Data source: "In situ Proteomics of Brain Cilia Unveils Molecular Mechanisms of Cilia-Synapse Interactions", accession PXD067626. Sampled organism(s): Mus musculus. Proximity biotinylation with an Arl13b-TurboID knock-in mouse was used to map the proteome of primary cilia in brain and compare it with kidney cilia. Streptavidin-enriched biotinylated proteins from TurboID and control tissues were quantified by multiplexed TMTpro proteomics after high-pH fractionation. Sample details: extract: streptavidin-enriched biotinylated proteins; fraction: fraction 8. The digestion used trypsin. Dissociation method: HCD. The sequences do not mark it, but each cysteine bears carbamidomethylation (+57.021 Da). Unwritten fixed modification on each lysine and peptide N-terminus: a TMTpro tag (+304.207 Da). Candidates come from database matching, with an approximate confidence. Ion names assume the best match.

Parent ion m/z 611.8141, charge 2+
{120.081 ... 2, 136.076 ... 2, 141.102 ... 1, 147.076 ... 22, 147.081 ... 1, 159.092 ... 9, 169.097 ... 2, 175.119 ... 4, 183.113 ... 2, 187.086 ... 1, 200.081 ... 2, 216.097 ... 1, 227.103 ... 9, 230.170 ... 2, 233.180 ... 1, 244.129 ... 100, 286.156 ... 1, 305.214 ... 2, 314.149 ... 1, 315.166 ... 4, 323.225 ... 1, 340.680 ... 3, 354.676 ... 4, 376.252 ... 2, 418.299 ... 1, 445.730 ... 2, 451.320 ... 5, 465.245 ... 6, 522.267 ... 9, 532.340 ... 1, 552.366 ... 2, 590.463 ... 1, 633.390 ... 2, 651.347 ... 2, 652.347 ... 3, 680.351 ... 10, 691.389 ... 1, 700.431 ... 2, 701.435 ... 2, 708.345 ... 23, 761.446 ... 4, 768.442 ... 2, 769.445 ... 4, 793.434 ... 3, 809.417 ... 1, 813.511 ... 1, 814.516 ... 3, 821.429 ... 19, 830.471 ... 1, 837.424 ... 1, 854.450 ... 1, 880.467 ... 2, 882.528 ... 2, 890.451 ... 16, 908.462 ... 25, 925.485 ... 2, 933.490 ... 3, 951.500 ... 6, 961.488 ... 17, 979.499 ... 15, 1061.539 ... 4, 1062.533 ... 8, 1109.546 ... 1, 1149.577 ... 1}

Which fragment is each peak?
y1 at 147.076, y2 at 244.129, y3 at 315.166, b1 at 465.245, b2 at 522.267, b3 at 708.345, b4 at 821.429, b5 at 908.462, b6 at 979.499, y2-NH3 at 227.103, b5-H2O at 890.451, b6-H2O at 961.488, a3 at 680.351, a4 at 793.434, a5 at 880.467, a6 at 951.500, AP-CO internal at 141.102, AP internal at 169.097, immonium W at 159.092, cleaved tag at 305.214

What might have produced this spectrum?
1. CGWLSAPQ 0.99

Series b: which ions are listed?
b1, b2, b3, b4, b5 and b6.

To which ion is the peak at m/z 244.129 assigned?
You are looking at y2 at m/z 244.129, which corresponds to the last 2 residues (PQ), charge 1+.